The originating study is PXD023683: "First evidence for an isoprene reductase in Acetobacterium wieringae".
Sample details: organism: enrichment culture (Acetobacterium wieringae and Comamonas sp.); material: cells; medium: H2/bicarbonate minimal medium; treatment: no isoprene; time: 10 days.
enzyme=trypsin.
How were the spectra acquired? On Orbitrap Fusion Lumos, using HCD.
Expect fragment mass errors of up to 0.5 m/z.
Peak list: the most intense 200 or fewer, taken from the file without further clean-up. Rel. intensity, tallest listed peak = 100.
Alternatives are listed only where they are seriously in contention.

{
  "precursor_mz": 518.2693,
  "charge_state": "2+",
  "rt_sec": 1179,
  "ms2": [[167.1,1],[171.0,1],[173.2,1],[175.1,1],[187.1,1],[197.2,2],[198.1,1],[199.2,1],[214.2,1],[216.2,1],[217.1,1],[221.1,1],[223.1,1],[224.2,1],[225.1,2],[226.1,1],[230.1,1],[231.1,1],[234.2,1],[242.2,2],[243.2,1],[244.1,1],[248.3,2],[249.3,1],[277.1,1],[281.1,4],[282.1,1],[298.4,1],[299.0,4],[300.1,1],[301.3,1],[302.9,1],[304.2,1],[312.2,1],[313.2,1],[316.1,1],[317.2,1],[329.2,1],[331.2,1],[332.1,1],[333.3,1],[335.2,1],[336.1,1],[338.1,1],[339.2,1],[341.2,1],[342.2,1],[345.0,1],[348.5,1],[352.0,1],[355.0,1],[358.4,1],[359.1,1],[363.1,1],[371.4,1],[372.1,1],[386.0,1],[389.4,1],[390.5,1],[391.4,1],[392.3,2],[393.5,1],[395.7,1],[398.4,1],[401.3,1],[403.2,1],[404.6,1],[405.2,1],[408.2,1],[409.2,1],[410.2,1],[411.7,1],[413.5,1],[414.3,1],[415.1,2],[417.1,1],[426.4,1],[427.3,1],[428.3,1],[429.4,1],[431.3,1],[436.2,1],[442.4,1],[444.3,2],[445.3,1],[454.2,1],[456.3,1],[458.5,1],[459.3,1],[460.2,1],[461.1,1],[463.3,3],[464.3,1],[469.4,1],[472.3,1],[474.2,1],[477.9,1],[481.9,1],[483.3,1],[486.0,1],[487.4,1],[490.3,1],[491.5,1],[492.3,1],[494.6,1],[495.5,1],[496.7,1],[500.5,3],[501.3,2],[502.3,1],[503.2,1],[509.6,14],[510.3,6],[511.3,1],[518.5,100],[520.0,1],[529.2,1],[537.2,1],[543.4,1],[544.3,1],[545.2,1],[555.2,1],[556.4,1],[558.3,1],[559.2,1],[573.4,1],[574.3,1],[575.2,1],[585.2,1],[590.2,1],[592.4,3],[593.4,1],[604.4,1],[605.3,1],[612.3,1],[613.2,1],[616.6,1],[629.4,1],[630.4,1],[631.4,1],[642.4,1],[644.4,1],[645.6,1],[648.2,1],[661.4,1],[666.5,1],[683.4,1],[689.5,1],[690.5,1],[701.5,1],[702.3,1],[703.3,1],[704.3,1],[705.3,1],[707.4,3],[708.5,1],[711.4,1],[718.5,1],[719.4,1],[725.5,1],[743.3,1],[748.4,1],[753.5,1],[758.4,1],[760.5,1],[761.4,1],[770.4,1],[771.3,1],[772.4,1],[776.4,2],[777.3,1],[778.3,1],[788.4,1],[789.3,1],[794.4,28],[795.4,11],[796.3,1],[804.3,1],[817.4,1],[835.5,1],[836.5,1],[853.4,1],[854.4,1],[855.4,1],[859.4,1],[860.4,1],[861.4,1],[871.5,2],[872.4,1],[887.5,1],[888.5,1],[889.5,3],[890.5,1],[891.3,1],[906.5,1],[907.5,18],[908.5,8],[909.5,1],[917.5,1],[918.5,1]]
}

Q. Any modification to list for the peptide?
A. No reportable modification.

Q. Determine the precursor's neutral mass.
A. Subtract 1.00728 from the m/z and multiply the result by 2: 1034.524 Da.

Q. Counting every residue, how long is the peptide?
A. 10 residues in total.

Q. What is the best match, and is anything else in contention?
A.
#1 KLSDEAGSTK, 0.99

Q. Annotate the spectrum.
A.
ion	m/z
a2	214.2
b2-H2O	224.2
b2-NH3	225.1
b2	242.2
y2	248.3
y3	335.2
y4	392.3
y4 iso1	393.5
b4	444.3
b4 iso1	445.3
y5	463.3
y5 iso1	464.3
precursor-H2O++	509.6
y6-H2O	574.3
y6-H2O iso1	575.2
y6	592.4
y6 iso1	593.4
b7	701.5
y7	707.4
y7 iso1	708.5
b8-H2O	770.4
b8-H2O iso1	771.3
y8-H2O	776.4
y8-H2O iso1	777.3
b8	788.4
b8 iso1	789.3
y8	794.4
y8 iso1	795.4
b9-H2O	871.5
b9-H2O iso1	872.4
b9	889.5
b9 iso1	890.5
y9	907.5
y9 iso1	908.5

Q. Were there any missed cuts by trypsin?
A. 1 found, after K1.

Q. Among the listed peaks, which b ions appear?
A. b2, b4, b7, b8 and b9.

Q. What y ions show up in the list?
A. y2, y3, y4, y5, y6, y7, y8 and y9.

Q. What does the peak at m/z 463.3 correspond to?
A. The m/z 463.3 peak is y5, meaning the last 5 residues (AGSTK), charge 1+.